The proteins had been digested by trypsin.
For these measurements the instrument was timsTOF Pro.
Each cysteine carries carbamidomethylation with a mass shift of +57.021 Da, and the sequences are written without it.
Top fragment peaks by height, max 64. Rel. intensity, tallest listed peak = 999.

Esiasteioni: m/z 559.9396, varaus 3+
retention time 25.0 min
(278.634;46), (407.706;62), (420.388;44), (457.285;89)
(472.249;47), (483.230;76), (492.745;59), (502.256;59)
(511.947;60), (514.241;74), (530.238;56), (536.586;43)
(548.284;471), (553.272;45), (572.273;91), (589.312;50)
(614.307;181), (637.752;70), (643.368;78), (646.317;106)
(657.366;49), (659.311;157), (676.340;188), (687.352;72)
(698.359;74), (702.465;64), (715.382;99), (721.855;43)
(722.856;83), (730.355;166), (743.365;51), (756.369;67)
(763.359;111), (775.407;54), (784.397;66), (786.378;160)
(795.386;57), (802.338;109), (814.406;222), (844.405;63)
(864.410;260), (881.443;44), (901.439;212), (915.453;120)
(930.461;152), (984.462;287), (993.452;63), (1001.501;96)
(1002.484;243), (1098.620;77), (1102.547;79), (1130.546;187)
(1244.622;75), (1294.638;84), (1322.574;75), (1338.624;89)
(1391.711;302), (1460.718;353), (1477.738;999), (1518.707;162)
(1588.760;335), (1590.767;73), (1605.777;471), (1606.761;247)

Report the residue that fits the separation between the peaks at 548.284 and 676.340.
The observed gap, 128.056, agrees with the residue mass of glutamine (Q), 128.059.

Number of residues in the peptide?
Residue count: 14.

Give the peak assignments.
m/z 548.284: y4
m/z 676.340: y5 +Q
m/z 763.359: y6 +S
m/z 864.410: y7 +T
m/z 993.452: y8 +E
m/z 1477.738: y12
m/z 1606.761: y13 +E
m/z 572.273: b5
m/z 814.406: b7 +IE
m/z 407.706: b7++
m/z 915.453: b8 +T
m/z 1002.484: b9 +S
m/z 1130.546: b10 +Q
m/z 614.307: b11++ +P
m/z 659.311: y5-NH3
m/z 1244.622: y10-H2O
m/z 687.352: y11-NH3++
m/z 1460.718: y12-NH3
m/z 730.355: y12-H2O++
m/z 1588.760: y13-H2O
m/z 795.386: y13-NH3++
m/z 984.462: b9-H2O
m/z 492.745: b9-H2O++
m/z 1338.624: b12-H2O
m/z 743.365: b13-H2O++
m/z 1102.547: a10

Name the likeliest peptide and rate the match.
AESQRIETSQPEFR
Reliability: firm

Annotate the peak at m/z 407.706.
mz=407.706; ion=b7++; description=the first 7 residues (AESQRIE), charge 2+